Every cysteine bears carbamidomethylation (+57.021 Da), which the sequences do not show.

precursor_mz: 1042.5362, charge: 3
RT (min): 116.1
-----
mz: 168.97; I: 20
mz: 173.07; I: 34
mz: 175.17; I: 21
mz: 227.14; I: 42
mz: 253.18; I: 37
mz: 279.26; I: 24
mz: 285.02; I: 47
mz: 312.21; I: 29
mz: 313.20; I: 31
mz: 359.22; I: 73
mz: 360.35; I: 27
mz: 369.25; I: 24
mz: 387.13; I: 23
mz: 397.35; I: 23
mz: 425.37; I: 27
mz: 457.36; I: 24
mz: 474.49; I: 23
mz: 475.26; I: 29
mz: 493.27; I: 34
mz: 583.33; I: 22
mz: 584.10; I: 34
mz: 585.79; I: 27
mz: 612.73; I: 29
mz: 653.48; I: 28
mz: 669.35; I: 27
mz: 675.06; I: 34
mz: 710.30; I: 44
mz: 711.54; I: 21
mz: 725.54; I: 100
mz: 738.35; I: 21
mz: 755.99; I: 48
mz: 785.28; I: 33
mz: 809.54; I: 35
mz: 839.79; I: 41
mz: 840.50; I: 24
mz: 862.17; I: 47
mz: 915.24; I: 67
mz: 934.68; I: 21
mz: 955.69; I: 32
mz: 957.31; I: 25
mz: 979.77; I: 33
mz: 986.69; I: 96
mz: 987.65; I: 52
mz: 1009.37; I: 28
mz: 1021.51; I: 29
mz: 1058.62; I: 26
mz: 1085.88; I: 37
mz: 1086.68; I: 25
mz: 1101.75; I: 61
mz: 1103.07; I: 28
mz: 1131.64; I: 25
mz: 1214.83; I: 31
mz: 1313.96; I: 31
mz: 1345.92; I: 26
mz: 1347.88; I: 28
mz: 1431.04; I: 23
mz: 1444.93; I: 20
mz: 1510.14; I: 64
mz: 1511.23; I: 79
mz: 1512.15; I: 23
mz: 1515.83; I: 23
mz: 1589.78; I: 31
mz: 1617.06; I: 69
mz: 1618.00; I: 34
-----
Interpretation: IVRPEDMPYLEDGTPVDIVFNPLGVPSR (good)
PTMs: none
Chemical formula: C141H221N35O43S
Precursor error: -1.1 ppm
Backbone bonds with an ion: 12 of 27
From protein: DNA-directed RNA polymerase subunit beta (rpoB, Q9RVV9)
Species: Deinococcus radiodurans
Order not fixed by the main ion series: I1-R3, P4-Y9, E11-G13, P15-V16, D17-I18, P22-V25, P26-S27
Annotation: 725.54: y7; 986.69: y9; 359.22: y3; 1617.06: b14; 1510.14: y14; 1101.75: b9; 987.65: y9 isotope; 839.79: y8; 1085.88: y10; 1618.00: b14 isotope; 1214.83: b10; 1313.96: y12; 369.25: b3; 1515.83: b13; 175.17: y1

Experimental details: The proteins had been digested by trypsin. The fragments were produced by HCD. Fragment m/z values are accurate only to about 0.5.